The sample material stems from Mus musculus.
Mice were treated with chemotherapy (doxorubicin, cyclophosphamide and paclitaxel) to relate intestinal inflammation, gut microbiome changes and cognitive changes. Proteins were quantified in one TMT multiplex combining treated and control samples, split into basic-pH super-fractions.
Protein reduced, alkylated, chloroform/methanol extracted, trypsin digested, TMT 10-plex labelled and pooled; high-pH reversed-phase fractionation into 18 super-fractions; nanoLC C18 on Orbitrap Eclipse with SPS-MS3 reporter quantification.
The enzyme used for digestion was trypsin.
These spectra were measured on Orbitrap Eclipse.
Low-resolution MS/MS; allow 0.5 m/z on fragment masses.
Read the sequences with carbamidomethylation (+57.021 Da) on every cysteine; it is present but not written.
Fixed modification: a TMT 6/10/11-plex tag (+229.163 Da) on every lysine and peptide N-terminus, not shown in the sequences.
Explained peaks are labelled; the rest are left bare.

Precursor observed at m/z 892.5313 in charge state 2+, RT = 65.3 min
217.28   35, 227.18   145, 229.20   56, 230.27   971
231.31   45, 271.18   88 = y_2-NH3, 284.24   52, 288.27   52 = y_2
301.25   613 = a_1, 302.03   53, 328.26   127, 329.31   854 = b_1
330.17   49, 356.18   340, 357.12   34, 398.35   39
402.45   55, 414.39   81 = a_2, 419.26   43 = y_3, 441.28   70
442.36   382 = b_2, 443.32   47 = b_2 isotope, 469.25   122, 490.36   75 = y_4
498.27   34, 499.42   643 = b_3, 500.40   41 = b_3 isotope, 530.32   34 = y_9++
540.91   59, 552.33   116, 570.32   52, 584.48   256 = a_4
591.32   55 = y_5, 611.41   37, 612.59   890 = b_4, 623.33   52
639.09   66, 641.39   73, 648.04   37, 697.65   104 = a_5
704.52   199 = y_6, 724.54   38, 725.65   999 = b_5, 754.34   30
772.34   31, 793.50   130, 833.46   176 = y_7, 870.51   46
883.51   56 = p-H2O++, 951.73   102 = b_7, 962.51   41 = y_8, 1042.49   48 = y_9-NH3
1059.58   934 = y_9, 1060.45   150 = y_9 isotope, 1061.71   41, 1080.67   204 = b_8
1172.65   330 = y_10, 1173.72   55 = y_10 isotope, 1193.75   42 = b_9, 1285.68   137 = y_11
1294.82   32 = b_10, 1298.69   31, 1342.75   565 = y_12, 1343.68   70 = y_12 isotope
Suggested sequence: VLGLLPEEITAMLR 0.99
Precursor mass error: +0.0 ppm; Bonds covered: 12 of 13; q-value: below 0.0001